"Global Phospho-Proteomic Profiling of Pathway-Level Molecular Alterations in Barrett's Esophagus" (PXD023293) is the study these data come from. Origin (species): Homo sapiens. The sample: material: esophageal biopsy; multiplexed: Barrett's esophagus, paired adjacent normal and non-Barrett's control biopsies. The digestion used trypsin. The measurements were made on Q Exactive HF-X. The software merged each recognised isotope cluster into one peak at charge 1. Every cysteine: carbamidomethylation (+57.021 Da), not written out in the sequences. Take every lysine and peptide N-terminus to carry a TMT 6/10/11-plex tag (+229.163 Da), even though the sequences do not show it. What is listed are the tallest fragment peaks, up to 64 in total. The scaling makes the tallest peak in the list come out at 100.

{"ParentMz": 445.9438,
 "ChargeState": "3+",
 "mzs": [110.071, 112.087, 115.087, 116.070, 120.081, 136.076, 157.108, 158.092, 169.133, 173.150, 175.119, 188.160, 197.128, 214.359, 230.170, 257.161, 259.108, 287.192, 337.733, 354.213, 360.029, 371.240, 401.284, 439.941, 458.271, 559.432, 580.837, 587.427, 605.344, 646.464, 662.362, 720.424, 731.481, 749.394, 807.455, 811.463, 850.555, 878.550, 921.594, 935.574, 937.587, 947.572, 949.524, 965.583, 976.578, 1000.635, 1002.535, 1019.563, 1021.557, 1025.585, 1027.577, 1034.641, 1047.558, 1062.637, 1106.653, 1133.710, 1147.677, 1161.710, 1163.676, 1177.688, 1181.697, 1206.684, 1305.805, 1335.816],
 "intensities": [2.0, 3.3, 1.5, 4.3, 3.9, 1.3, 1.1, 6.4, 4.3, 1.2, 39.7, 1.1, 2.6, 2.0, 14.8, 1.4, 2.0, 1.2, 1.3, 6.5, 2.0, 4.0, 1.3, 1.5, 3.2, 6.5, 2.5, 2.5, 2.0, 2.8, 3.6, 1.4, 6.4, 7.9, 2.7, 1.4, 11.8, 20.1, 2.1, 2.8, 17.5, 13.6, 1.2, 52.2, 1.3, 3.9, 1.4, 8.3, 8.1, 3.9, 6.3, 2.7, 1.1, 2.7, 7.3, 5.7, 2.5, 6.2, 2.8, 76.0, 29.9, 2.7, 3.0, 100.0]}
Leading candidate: KSGFSPVR, firm
PTMs: only the fixed ones
Elemental formula: C55[13C]8H104N14[15N]2O15
Matched intensity: 64%
Bonds covered: 7 of 7
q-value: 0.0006
Protein's organism: Homo sapiens
Observed mass: 1334.810 Da
Fragment assignments:
1335.816: prec
965.583: b5
175.119: y1
878.550: b4
937.587: a5
230.170: whole tag
947.572: b5-H2O
850.555: a4
749.394: y7
559.432: a1
354.213: y3-NH3
158.092: y1-NH3
731.481: b3
1161.710: b7
1133.710: a7
371.240: y3
120.081: immonium F
662.362: y6
112.087: immonium R-NH3
458.271: y4
646.464: a2
1034.641: a6
1062.637: b6
587.427: b1
605.344: y5
439.941: prec-H2O+++
257.161: y2-NH3
337.733: b2++
157.108: y1-H2O